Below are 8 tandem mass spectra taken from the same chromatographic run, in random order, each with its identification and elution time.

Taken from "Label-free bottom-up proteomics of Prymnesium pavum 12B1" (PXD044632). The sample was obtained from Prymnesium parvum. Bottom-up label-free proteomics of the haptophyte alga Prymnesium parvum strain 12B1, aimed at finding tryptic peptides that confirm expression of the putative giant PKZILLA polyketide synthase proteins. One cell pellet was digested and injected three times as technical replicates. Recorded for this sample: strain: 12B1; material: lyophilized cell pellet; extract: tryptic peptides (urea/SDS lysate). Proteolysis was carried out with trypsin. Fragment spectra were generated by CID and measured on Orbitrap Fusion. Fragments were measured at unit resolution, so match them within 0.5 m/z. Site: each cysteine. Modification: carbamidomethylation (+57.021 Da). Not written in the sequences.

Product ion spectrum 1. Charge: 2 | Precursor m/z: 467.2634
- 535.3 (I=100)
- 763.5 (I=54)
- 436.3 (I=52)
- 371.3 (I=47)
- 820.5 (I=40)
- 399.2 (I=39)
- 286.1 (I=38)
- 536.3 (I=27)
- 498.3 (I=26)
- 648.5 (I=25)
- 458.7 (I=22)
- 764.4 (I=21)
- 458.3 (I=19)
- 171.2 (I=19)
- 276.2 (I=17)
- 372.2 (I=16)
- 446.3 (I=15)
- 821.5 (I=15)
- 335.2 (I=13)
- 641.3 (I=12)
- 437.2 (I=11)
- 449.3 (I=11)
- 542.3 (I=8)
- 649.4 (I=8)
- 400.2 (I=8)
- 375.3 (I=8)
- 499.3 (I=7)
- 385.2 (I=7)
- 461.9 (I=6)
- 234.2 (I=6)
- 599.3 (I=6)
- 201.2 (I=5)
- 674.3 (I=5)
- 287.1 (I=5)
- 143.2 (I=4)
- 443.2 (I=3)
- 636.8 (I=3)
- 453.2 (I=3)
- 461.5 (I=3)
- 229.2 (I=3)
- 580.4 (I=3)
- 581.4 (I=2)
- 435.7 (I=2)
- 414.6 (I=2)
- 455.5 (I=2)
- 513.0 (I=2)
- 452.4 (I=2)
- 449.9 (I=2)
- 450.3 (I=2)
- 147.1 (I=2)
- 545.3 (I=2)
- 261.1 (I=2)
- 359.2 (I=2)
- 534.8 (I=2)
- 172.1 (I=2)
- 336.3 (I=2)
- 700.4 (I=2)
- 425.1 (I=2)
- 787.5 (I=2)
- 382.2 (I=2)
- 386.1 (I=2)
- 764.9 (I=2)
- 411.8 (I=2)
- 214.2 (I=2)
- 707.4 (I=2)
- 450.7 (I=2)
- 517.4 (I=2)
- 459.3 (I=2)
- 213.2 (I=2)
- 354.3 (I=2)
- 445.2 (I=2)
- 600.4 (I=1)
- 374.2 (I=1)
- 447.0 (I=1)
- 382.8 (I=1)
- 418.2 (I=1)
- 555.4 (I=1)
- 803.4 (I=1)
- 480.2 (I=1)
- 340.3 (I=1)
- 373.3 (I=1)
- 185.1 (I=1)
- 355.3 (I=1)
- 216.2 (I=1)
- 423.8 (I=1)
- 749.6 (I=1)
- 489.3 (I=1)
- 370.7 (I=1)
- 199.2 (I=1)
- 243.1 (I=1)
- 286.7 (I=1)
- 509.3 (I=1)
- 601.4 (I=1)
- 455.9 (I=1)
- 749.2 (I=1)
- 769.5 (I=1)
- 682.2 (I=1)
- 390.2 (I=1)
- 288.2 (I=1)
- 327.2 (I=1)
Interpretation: LGDIVTTSK (near certain, 99%)
Identified fragments: 147.1 is y1, 234.2 is y2, 335.2 is y3, 436.3 is y4, 535.3 is y5, 648.5 is y6, 763.5 is y7, 820.5 is y8, 171.2 is b2, 286.1 is b3, 399.2 is b4, 498.3 is b5, 599.3 is b6, 143.2 is a2, 458.3 is p-H2O(2+), 400.2 is b4 isotope, 437.2 is y4 isotope, 499.3 is b5 isotope, 536.3 is y5 isotope, 600.4 is b6 isotope, 649.4 is y6 isotope, 764.4 is y7 isotope, 821.5 is y8 isotope
RT: 36.7 min

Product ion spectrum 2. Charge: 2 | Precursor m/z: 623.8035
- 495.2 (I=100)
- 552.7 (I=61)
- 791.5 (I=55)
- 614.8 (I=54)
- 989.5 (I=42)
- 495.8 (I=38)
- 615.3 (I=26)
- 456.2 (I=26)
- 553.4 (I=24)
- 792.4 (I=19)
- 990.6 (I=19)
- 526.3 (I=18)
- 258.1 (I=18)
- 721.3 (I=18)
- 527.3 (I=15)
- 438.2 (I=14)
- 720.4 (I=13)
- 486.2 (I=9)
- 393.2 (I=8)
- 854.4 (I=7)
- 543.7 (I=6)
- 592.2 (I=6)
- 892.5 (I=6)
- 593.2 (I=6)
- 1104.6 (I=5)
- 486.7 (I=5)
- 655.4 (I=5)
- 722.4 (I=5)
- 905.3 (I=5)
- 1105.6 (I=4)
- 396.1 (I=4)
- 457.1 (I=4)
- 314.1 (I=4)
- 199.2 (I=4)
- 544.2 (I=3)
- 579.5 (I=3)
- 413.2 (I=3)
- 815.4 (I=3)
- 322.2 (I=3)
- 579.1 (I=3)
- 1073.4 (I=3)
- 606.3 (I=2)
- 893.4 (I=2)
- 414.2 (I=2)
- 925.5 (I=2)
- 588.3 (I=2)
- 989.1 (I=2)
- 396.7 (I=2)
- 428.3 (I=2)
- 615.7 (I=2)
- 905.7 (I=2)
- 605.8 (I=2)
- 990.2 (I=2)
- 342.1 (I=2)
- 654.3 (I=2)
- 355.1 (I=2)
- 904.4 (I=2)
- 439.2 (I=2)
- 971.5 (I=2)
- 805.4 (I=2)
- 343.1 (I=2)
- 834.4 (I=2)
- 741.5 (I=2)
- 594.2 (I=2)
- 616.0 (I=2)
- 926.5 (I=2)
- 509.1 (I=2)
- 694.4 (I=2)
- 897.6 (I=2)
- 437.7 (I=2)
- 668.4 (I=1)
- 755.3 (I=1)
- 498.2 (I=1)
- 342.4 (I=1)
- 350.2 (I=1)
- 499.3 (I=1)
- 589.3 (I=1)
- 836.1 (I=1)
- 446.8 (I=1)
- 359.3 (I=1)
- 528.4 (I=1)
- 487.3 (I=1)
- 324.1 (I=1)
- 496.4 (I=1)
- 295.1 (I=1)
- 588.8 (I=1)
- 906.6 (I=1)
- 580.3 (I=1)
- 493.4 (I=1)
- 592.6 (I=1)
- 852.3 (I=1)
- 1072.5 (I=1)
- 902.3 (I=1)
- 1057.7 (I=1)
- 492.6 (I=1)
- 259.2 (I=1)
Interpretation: AADPTPDSVAFR (near certain, 99%)
Identified fragments: 322.2 is y2, 393.2 is y3, 791.5 is y7, 892.5 is y8, 989.5 is y9, 495.2 is y9(2+), 1104.6 is y10, 552.7 is y10(2+), 588.3 is y11(2+), 258.1 is b3, 456.2 is b5, 553.4 is b6, 854.4 is b9, 925.5 is b10, 486.2 is y9-H2O(2+), 438.2 is b5-H2O, 428.3 is a5, 614.8 is p-H2O(2+), 439.2 is b5-H2O isotope, 457.1 is b5 isotope, 792.4 is y7 isotope, 893.4 is y8 isotope, 926.5 is b10 isotope, 1105.6 is y10 isotope
RT: 55.5 min

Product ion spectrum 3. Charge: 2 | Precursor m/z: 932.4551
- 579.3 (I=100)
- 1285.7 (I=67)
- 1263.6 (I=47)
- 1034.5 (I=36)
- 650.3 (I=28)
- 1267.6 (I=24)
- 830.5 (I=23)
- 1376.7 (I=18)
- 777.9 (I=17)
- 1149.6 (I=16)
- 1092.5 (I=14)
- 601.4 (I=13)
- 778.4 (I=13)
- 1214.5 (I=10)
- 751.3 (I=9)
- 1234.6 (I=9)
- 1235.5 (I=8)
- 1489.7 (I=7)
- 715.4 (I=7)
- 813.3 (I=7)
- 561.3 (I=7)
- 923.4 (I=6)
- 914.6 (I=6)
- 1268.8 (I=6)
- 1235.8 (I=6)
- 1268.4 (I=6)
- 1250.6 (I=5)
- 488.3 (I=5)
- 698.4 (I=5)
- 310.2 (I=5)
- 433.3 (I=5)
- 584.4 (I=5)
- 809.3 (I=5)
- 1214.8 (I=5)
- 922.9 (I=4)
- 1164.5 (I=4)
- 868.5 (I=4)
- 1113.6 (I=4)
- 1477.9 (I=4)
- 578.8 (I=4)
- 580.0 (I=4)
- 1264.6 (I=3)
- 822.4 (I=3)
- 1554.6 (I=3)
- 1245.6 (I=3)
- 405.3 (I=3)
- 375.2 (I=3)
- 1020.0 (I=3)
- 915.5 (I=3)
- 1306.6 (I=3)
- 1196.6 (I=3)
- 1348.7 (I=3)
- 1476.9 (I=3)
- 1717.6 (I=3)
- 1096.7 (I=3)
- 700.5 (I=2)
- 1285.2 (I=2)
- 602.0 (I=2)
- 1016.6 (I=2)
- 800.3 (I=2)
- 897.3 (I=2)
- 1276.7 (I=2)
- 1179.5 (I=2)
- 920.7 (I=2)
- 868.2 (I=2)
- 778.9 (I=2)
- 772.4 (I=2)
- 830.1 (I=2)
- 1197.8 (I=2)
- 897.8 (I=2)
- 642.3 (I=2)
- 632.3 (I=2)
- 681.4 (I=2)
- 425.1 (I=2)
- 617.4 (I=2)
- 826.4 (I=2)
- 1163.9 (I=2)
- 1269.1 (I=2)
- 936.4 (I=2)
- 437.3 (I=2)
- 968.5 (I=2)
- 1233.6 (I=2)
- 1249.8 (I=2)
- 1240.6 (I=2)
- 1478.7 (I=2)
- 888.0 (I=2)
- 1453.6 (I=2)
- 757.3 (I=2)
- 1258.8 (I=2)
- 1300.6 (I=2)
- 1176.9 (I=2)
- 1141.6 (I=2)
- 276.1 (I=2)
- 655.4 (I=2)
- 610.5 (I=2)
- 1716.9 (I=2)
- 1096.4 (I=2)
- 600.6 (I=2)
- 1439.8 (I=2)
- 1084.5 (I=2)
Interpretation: VFQLLNDPDATAPGDYK (near certain, 99%)
Identified fragments: 310.2 is y2, 425.1 is y3, 579.3 is y5, 650.3 is y6, 751.3 is y7, 822.4 is y8, 1034.5 is y10, 1149.6 is y11, 1263.6 is y12, 1376.7 is y13, 1489.7 is y14, 375.2 is b3, 488.3 is b4, 601.4 is b5, 715.4 is b6, 830.5 is b7, 1113.6 is b10, 1214.5 is b11, 1285.7 is b12, 1439.8 is b14, 1554.6 is b15, 561.3 is y5-H2O, 1016.6 is y10-H2O, 1245.6 is y12-H2O, 584.4 is b5-NH3, 698.4 is b6-NH3, 1196.6 is b11-H2O, 1267.6 is b12-H2O, 1197.8 is b11-H2O isotope, 1264.6 is y12 isotope, 1268.4 is b12-H2O isotope
RT: 89.5 min

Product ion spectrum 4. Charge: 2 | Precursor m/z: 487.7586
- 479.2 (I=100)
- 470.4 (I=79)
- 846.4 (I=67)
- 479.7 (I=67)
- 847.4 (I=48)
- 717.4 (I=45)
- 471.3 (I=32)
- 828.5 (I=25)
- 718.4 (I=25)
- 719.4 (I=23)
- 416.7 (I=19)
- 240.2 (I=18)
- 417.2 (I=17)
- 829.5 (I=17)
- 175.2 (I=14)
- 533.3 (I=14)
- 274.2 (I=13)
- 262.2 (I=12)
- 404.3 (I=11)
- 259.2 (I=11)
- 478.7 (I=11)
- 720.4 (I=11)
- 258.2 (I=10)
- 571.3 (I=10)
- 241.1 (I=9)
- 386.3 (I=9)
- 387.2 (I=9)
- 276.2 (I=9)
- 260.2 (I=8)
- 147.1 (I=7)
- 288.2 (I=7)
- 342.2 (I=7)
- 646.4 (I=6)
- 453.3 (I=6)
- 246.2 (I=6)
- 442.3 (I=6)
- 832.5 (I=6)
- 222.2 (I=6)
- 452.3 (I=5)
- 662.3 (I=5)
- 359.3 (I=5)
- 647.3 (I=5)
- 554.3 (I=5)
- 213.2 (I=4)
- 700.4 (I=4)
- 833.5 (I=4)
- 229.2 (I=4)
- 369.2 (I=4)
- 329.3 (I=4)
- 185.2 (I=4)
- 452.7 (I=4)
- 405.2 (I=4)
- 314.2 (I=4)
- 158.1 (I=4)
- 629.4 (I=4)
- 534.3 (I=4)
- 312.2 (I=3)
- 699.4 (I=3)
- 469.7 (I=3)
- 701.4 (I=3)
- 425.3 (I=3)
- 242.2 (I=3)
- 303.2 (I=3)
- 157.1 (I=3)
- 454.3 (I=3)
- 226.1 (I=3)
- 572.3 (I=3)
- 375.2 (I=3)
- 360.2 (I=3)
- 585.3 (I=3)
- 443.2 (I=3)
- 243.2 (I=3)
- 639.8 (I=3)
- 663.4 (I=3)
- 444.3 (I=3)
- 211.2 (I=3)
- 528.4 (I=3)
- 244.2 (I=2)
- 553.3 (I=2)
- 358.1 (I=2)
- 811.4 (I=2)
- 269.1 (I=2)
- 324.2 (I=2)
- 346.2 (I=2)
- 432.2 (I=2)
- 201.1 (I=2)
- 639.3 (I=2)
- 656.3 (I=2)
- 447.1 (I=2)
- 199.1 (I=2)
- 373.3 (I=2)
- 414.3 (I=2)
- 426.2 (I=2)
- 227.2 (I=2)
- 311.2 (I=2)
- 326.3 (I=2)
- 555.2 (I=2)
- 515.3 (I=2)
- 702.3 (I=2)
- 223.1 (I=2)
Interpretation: KEALEQEK (near certain, 99%)
Identified fragments: 147.1 is y1, 276.2 is y2, 404.3 is y3, 533.3 is y4, 646.4 is y5, 717.4 is y6, 846.4 is y7, 258.2 is b2, 329.3 is b3, 442.3 is b4, 571.3 is b5, 828.5 is b7, 259.2 is y2-NH3, 386.3 is y3-H2O, 515.3 is y4-H2O, 240.2 is b2-H2O, 311.2 is b3-H2O, 312.2 is b3-NH3, 425.3 is b4-NH3, 553.3 is b5-H2O, 479.2 is p-H2O(2+), 479.7 is p-NH3(2+), 405.2 is y3 isotope, 534.3 is y4 isotope, 572.3 is b5 isotope, 718.4 is y6 isotope
RT: 2.2 min

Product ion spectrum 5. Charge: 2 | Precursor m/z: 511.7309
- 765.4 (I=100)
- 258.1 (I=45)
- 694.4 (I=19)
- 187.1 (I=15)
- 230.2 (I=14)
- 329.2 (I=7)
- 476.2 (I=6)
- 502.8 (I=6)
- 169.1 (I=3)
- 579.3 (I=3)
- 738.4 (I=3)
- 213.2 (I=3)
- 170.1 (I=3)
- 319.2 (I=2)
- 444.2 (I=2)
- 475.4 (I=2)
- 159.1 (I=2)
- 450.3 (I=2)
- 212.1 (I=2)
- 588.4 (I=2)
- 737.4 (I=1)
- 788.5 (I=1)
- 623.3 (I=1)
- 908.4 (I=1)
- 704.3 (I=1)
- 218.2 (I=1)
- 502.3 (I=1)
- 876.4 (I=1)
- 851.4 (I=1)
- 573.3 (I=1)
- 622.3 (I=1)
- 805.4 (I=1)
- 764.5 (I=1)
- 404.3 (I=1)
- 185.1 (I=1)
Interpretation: AWADEMTAK (near certain, 99%)
Identified fragments: 218.2 is y2, 319.2 is y3, 450.3 is y4, 579.3 is y5, 694.4 is y6, 765.4 is y7, 476.2 is y8(2+), 258.1 is b2, 329.2 is b3, 444.2 is b4, 573.3 is b5, 704.3 is b6, 805.4 is b7, 876.4 is b8, 230.2 is a2, 502.8 is p-H2O(2+), 159.1 is imm(W)
RT: 52.5 min

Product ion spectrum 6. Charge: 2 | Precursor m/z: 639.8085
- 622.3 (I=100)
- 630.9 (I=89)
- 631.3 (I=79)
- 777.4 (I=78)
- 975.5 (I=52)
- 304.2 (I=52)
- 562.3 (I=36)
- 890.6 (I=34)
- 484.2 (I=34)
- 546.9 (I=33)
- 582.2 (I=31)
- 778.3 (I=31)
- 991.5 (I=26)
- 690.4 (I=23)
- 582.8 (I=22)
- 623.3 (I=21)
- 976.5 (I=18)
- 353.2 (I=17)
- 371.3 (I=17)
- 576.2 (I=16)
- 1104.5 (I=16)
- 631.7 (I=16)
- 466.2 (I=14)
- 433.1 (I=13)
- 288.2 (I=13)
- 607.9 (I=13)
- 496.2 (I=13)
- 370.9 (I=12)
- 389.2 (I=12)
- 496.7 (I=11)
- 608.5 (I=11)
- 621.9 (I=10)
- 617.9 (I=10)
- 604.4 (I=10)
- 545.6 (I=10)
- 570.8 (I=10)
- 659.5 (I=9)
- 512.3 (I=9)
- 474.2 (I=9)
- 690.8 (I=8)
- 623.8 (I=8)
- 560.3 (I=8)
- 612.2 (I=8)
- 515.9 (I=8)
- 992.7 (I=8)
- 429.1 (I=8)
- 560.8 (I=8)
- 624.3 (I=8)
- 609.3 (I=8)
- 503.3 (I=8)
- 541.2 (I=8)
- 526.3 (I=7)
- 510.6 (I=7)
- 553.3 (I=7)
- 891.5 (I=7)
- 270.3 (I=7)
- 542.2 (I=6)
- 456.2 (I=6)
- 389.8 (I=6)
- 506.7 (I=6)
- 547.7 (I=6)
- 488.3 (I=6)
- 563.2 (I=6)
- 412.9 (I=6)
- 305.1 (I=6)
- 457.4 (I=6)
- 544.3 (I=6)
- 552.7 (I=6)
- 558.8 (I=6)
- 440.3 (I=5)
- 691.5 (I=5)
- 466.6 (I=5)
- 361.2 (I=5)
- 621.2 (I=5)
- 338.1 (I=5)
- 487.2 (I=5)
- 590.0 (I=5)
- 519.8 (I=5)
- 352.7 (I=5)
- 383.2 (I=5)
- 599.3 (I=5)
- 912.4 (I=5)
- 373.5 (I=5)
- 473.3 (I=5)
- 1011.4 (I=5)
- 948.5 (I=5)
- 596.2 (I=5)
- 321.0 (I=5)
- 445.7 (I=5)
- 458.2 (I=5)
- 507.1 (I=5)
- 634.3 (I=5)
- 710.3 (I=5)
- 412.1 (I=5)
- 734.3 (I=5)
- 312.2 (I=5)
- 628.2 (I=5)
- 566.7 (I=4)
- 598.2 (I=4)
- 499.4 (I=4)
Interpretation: DATTLSKEEER (near certain, 99%)
Identified fragments: 304.2 is y2, 562.3 is y4, 690.4 is y5, 777.4 is y6, 890.6 is y7, 991.5 is y8, 496.2 is y8(2+), 546.9 is y9(2+), 582.2 is y10(2+), 288.2 is b3, 389.2 is b4, 975.5 is b9, 1104.5 is b10, 544.3 is y4-H2O, 484.2 is b5-H2O, 361.2 is a4, 630.9 is p-H2O(2+), 563.2 is y4 isotope, 778.3 is y6 isotope, 891.5 is y7 isotope, 976.5 is b9 isotope, 992.7 is y8 isotope
RT: 22.3 min

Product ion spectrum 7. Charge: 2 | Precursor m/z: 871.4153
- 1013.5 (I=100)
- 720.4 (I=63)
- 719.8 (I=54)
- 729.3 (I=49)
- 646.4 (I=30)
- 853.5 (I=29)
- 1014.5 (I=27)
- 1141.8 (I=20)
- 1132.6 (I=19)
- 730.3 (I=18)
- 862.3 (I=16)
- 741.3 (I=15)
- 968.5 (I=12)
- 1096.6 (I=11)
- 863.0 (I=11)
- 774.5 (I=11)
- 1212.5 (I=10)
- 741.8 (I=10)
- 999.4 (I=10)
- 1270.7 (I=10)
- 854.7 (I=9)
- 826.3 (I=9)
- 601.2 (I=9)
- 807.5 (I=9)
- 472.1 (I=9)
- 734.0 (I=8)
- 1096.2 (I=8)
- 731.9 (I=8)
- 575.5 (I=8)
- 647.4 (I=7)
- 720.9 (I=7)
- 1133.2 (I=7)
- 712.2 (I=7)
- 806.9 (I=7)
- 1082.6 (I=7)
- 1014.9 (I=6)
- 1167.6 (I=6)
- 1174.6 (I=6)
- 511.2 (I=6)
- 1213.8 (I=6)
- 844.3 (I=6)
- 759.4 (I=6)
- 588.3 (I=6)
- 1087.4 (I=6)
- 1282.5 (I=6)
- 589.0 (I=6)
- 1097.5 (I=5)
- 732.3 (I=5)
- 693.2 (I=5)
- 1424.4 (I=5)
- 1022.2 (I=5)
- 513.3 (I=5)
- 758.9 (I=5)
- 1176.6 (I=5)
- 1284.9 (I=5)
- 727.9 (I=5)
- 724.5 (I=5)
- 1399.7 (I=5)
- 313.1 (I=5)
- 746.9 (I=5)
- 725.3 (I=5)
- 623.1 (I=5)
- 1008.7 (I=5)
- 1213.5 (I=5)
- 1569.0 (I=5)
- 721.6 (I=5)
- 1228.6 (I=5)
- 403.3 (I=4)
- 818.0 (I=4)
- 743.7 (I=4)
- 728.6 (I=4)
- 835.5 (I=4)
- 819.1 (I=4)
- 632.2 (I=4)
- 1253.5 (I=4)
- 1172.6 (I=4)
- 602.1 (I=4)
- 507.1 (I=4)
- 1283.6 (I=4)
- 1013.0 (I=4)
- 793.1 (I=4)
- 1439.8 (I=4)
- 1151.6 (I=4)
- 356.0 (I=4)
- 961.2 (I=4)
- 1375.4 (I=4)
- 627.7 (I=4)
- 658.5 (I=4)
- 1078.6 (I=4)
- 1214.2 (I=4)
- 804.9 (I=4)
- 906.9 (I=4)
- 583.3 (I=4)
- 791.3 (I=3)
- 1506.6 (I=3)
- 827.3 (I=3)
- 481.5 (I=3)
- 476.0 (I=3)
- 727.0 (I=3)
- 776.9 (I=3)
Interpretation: AAEAEEQPAAQADTALR (near certain, 99%)
Identified fragments: 646.4 is y6, 774.5 is y7, 1013.5 is y10, 1141.8 is y11, 1270.7 is y12, 1399.7 is y13, 472.1 is b5, 601.2 is b6, 729.3 is b7, 826.3 is b8, 968.5 is b10, 1096.6 is b11, 1167.6 is b12, 583.3 is b6-H2O, 1078.6 is b11-H2O, 862.3 is p-H2O(2+), 602.1 is b6 isotope, 647.4 is y6 isotope, 730.3 is b7 isotope, 827.3 is b8 isotope, 1014.5 is y10 isotope, 1097.5 is b11 isotope
RT: 48.8 min

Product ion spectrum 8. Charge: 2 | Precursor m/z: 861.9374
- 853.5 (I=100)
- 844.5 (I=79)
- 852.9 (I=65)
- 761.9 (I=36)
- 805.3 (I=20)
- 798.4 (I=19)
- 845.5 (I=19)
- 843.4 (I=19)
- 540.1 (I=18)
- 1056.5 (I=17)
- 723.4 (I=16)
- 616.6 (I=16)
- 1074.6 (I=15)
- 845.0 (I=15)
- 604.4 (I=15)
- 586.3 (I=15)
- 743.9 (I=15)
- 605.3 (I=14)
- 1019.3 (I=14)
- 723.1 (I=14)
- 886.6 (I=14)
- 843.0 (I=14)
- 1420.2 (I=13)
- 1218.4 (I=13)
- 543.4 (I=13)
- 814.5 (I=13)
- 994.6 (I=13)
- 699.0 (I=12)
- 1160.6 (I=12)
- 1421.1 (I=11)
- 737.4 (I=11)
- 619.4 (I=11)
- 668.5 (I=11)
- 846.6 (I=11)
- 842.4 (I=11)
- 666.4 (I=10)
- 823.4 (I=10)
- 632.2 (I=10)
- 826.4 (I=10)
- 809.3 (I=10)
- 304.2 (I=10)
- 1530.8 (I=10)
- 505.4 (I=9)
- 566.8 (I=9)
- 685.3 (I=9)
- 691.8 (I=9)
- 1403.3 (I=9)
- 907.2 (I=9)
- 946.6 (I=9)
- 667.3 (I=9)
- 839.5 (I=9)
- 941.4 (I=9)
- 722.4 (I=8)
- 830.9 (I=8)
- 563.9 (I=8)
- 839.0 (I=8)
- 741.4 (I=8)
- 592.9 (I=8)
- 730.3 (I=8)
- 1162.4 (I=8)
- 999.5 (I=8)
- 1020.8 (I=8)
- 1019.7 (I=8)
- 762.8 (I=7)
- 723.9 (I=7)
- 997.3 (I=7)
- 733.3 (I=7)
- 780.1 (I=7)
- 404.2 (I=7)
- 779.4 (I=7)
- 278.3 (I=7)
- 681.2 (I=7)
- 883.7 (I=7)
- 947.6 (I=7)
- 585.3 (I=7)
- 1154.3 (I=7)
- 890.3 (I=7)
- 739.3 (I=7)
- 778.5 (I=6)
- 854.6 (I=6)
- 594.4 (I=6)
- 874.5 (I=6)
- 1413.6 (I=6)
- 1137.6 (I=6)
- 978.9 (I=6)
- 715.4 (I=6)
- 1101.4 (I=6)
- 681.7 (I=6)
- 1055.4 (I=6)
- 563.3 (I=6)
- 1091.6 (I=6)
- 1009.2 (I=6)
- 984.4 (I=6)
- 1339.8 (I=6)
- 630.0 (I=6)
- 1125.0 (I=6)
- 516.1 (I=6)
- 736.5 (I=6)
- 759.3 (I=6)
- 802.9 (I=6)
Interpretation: EAPELQGGVTHVTTQR (near certain, 99%)
Identified fragments: 404.2 is y3, 505.4 is y4, 604.4 is y5, 741.4 is y6, 842.4 is y7, 941.4 is y8, 1055.4 is y10, 761.9 is y14(2+), 540.1 is b5, 668.5 is b6, 1218.4 is b12, 586.3 is y5-H2O, 1101.4 is b11-H2O, 1530.8 is b15-H2O, 852.9 is p-H2O(2+)
RT: 46.0 min